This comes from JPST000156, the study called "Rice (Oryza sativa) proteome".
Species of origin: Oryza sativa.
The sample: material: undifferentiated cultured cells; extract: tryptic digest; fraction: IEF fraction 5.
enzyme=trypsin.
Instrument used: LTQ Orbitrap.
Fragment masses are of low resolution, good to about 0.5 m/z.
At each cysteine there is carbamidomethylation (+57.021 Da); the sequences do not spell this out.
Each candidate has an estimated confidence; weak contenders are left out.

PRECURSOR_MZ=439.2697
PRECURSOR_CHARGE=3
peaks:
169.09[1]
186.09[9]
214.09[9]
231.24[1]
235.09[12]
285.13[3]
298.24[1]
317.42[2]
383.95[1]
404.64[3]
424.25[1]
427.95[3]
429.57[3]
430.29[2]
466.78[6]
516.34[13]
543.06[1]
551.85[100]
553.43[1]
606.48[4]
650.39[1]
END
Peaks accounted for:
a2+: 186.09
b2+: 214.09
b3+: 285.13
y8++: 466.78
y9++: 516.34
y10++: 551.85
Interpretation: NVAVTVHPPLLR (very likely)
Mods: none; Elemental formula: C60H102N18O15; Share of listed intensity explained: 79%; Cleavages seen: 3 of 11; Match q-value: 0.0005; Neutral mass: 1314.787 Da